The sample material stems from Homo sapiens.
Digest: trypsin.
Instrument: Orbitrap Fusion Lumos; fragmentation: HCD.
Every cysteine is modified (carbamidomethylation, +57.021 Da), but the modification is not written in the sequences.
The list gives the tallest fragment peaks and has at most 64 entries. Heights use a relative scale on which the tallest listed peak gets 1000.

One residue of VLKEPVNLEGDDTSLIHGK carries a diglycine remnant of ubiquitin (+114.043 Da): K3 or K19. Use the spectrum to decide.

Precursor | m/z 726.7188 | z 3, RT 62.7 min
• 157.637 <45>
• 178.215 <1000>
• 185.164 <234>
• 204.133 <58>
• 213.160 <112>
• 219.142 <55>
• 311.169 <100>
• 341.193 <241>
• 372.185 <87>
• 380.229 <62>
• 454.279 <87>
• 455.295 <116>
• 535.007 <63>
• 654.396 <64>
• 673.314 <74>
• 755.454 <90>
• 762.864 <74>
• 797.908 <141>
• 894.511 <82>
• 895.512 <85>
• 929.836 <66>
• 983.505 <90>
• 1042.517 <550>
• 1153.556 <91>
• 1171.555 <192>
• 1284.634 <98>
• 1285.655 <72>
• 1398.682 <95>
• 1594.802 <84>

The site turns out to be K3: VLK[+114.0429]EPVNLEGDDTSLIHGK. Evidence: y3 at 341.193, y10 at 1042.517 and y11 at 1171.555. Fits K3. Does not fit K19.

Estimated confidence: confident, 99%
Assignments: 204.133 (y2) | 341.193 (y3) | 454.279 (y4) | 654.396 (y6) | 755.454 (y7) | 1042.517 (y10) | 1171.555 (y11) | 1284.634 (y12) | 1398.682 (y13) | 1594.802 (y15) | 797.908 (y15++) | 983.505 (y17++) | 213.160 (b2) | 455.295 (b3) | 894.511 (b7) | 1153.556 (y11-H2O) | 185.164 (a2) | 311.169 (int. PVN) | 372.185 (int. K[+114.0429]E) | 895.512 (b7 isotope)